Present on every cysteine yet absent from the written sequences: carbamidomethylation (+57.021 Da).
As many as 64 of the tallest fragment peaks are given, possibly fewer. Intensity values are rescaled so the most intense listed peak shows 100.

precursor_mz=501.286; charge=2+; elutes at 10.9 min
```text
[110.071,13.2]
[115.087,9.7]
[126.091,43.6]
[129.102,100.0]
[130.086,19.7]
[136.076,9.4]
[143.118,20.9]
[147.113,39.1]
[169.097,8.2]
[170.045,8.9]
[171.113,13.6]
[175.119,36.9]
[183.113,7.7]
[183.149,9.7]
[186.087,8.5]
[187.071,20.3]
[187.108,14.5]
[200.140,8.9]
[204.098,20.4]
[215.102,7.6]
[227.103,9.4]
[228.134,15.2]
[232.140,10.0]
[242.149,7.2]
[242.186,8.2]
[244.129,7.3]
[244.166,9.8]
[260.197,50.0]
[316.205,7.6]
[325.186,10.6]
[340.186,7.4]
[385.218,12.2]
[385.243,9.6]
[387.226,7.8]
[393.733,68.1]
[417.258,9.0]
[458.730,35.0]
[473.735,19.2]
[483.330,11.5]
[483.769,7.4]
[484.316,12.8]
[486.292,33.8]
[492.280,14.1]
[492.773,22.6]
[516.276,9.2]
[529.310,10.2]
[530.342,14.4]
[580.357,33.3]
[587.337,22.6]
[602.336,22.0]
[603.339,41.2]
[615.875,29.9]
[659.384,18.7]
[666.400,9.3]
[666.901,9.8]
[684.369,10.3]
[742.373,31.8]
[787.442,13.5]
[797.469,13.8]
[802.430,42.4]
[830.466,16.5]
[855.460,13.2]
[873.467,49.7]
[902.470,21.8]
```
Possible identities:
1) KASQTPELK (prob. 99%)
Mods: none | Chemical formula: C43H76N12O15 | Calculated monoisotopic mass: 1000.5553 Da | Intensity explained: 38% | Precursor neutral mass: 1000.557 Da
Fragment assignments:
  129.102 y1-18
  130.086 y1-17
  147.113 y1
  183.113 b2-17
  200.140 b2
  242.186 y2-18
  260.197 y2
  340.186 PEL internal
  486.292 y4
  492.280 precursor-18^2
  492.773 precursor-17^2
  516.276 b5
  587.337 y5
  742.373 b7
  802.430 y7
  855.460 b8
  873.467 y8

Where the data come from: Organism: Phaffia rhodozyma. Conditions of this sample: strain: CBS 6938; genotype: wild type; material: cells; time: 12 h culture; extract: K-ε-GG ubiquitin remnant peptide enrichment. Protease: trypsin. Fragmentation: HCD; instrument: Q Exactive HF-X.